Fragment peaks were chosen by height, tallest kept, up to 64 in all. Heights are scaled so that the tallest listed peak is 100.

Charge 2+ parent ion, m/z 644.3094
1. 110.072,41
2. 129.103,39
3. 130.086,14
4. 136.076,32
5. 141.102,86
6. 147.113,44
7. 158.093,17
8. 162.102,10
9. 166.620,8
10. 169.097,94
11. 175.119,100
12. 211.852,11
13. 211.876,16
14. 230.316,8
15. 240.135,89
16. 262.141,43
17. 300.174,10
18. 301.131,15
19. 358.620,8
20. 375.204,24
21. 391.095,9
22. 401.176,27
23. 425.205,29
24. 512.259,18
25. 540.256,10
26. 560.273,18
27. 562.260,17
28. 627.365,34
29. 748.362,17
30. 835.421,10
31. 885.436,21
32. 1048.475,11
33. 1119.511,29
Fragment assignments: y1 = 147.113 | y2 = 262.141 | y3 = 425.205 | y4 = 562.260 | y6 = 748.362 | y7 = 885.436 | y8 = 1048.475 | y9 = 1119.511 | y9++ = 560.273 | b2 = 169.097 | b3 = 240.135 | b5 = 540.256 | y1-H2O = 129.103 | y1-NH3 = 130.086 | a2 = 141.102 | a5 = 512.259 | internal YH = 301.131 | immonium H = 110.072 | immonium Y = 136.076
Matches:
#1 PAAYHSVHYDK | secure
Precursor error: -0.1 ppm
Share of listed intensity explained: 69%
Protein: Bacilliredoxin BrxB (brxB, P54534)
Organism: Bacillus subtilis
Residues whose order the peaks leave open: P1-A2, S6-V7

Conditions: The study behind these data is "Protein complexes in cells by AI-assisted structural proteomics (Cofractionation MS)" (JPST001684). The biological source of the sample is Bacillus subtilis subsp. subtilis str. 168. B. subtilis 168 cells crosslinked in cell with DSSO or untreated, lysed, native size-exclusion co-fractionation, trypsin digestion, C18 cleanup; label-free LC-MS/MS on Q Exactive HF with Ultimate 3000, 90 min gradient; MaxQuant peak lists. Experimental condition: strain: 168. Proteolysis was carried out with trypsin.